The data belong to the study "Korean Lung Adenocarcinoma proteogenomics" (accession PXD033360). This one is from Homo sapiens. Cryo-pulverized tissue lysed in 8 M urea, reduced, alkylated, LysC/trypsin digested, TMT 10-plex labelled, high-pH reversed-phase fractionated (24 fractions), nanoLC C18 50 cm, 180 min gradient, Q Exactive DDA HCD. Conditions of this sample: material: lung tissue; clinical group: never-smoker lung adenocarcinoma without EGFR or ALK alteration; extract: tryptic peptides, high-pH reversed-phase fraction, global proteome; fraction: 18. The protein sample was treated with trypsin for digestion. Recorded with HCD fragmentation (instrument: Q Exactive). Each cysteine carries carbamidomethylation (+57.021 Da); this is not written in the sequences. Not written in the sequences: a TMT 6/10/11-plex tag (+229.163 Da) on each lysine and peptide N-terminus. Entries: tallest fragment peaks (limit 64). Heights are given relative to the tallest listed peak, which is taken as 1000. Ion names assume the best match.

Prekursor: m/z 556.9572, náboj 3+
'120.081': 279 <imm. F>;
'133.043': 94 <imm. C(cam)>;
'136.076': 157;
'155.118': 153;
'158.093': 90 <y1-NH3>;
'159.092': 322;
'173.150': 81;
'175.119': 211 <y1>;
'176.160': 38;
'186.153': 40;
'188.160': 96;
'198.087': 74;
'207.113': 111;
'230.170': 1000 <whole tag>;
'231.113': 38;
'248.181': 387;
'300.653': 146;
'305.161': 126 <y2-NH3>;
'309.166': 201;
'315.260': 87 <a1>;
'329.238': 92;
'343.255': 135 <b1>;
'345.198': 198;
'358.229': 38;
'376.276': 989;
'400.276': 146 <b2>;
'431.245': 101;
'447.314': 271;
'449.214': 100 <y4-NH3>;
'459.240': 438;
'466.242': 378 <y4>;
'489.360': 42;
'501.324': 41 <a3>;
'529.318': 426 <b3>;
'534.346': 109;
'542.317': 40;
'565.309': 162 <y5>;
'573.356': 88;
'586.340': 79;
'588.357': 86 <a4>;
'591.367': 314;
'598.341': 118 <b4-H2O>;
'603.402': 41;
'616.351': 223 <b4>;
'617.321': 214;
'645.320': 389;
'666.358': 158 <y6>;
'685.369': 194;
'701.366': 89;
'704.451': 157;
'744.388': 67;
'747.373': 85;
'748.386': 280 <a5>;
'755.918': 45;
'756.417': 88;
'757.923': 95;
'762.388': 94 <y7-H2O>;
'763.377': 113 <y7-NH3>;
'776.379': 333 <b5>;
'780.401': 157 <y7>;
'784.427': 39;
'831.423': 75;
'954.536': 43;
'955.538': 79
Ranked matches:
1) LGESCINTVGSFR: 0.99
Calculated mass: 1667.8504 Da
Error: -0.4 ppm
Matched intensity: 43%
Cleavages seen: 10 of 12
Species: Homo sapiens
Observed mass: 1667.850 Da
Order not fixed by the main ion series: G10-F12